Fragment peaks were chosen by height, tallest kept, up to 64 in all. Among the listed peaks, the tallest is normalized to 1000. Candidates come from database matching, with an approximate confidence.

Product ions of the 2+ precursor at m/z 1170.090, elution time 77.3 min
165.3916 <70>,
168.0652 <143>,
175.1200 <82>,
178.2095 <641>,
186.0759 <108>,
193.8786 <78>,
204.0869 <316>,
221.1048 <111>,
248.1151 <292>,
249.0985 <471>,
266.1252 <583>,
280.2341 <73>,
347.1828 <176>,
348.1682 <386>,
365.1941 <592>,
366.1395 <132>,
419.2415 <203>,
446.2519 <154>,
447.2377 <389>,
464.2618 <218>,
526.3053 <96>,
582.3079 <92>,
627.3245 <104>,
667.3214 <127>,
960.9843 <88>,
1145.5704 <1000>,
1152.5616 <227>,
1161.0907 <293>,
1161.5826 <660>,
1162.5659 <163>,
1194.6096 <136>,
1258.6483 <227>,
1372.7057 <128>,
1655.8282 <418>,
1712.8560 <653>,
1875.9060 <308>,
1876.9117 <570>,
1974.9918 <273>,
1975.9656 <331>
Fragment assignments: 175.1200 is y1 | 526.3053 is y4 | 1145.5704 is y10 | 1258.6483 is y11 | 1372.7057 is y12 | 1655.8282 is y14 | 1712.8560 is y15 | 1875.9060 is y16 | 1974.9918 is y17 | 266.1252 is b2 | 365.1941 is b3 | 464.2618 is b4 | 627.3245 is b5 | 1194.6096 is b10 | 248.1151 is b2-18 | 249.0985 is b2-17 | 347.1828 is b3-18 | 348.1682 is b3-17 | 446.2519 is b4-18 | 447.2377 is b4-17 | 667.3214 is b6-17 | 1161.0907 is precursor-18^2+ | 1161.5826 is precursor-17^2+ | 1876.9117 is y16 isotope
Candidate sequences: {"QHVVYGPWNLPQSGYSHLTR": "almost certain"}
PTMs: none | Formula: C107H155N31O29 | Calculated monoisotopic mass: 2338.1607 Da | Explained intensity: 75% | Bond coverage: 10 of 19 | Protein: Extracellular matrix protein 1 (ECM1, A0A5K1UPK1) | Residues: 213-232 | Measured neutral mass: 2338.165 Da | Order not shown by the fragments: Q1-H2, P7-W8, P11-S16, H17-T19

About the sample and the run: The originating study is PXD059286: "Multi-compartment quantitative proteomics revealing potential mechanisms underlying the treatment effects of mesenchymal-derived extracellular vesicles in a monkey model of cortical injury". The sample was taken from Macaca mulatta. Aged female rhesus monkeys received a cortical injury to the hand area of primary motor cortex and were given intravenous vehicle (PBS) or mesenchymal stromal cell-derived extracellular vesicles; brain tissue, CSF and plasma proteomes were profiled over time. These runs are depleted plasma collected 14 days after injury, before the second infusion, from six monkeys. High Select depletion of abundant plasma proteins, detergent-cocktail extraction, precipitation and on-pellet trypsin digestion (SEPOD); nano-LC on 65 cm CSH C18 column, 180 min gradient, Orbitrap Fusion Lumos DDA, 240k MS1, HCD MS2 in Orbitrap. Experimental condition: material: depleted plasma; health: cortical injury of primary motor cortex; time: 14 days after injury (before second infusion). Enzyme used for proteolysis: trypsin. MS2 spectra: HCD, acquired on Orbitrap Fusion Lumos.